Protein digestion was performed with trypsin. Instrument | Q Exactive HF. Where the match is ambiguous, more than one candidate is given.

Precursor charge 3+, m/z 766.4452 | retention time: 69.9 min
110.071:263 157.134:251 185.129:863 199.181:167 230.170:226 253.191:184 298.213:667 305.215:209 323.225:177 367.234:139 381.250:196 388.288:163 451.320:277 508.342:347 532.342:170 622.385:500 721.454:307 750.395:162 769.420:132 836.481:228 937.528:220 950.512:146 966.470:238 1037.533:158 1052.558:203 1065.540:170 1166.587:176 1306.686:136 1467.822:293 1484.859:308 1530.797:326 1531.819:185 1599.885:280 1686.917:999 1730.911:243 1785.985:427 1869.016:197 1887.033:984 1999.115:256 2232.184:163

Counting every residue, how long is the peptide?
16 residues in total.

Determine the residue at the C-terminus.
Residue: lysine (K).

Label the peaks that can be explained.
m/z 157.134: a2
m/z 185.129: b2
m/z 298.213: b3
m/z 305.215: intact tag
m/z 451.320: y1
m/z 508.342: y2
m/z 622.385: y3
m/z 721.454: y4
m/z 750.395: internal SDK(tmtpro)D
m/z 836.481: y5
m/z 937.528: y6
m/z 1052.558: y7
m/z 1467.822: y8-NH3
m/z 1484.859: y8
m/z 1599.885: y9
m/z 1686.917: y10
m/z 1785.985: y11
m/z 1869.016: y12-H2O
m/z 1887.033: y12

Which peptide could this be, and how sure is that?
IALITVSDK(tmtpro)DTDVNGK(tmtpro)
Confidence: very strong, 99%

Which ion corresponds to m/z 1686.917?
m/z 1686.917 is due to y10, that is, the last 10 residues (SDKDTDVNGK), charge 1+.

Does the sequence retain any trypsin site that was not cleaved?
Missed cleavage count: 1; located after K9.

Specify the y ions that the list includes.
y1, y2, y3, y4, y5, y6, y7, y8, y9, y10, y11 and y12.